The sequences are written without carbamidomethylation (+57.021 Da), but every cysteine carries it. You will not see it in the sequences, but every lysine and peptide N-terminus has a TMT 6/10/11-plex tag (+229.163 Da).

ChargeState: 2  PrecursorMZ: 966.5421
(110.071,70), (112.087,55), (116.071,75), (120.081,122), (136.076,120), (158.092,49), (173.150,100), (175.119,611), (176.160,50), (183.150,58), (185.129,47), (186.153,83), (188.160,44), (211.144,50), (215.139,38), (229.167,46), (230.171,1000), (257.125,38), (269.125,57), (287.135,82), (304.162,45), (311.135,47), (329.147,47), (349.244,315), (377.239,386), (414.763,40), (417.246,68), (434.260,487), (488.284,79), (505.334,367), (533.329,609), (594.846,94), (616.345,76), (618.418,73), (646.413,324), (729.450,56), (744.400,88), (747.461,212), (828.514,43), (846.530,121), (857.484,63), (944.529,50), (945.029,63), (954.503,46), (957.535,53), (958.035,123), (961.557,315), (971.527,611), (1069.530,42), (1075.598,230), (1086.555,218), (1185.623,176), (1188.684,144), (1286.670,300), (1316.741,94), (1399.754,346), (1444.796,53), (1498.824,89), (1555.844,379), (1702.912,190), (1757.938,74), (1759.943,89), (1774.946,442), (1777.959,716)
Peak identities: y1 +R (175.12), y2 +E (304.16), y3 +L (417.25), y4 +A (488.28), y5 +Q (616.35), y6 +Q (744.40), y7 +L (857.48), y8 +N (971.53), y9 +D (1086.56), y10 +V (1185.62), y11 +T (1286.67), y12 +L (1399.75), y13 +V (1498.82), y14 +G (1555.84), b1 +F (377.24), b2 +G (434.26), b3 +V (533.33), b4 +L (646.41), b5 +T (747.46), b6 +V (846.53), b7 +D (961.56), b8 +N (1075.60), b9 +L (1188.68), b10 +Q (1316.74), b11 +Q (1444.80), y1-NH3 (158.09), y2-NH3 (287.14), y8-NH3 (954.50), y9-NH3 (1069.53), b5-H2O (729.45), b6-H2O (828.51), a1 (349.24), a3 (505.33), a4 (618.42), parent-H2O^2 (957.54), parent-NH3^2 (958.04), int AL (185.13), int LT (215.14), int QQ (257.13), int VDN (329.15), imm(R-NH3) (112.09), imm(F) (120.08), whole tag (230.17)
Suggested sequence: FGVLTVDNLQQALER
Chance of being right: 99%
Modifications: only the fixed ones
Chemical formula: C83[13C]4H143N22[15N]O26
Calculated monoisotopic mass: 1931.0679 Da
Intensity explained: 77%
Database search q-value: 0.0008
From protein: 6,7-dimethyl-8-ribityllumazine synthase (ribH, Q31KZ5)
Protein positions: 118-132
Species: Synechococcus elongatus
Observed mass: 1931.070 Da
Cleavage: one end was not made by the enzyme
Residues the ladder does not order: none

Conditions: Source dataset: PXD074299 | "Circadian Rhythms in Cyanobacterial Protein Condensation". The sample comes from Synechococcus elongatus PCC 7942 = FACHB-805. The sample: strain: PCC 7942; time: dawn; extract: insoluble pellet fraction. Protease: trypsin. Fragmentation: HCD; instrument: Orbitrap Fusion Lumos.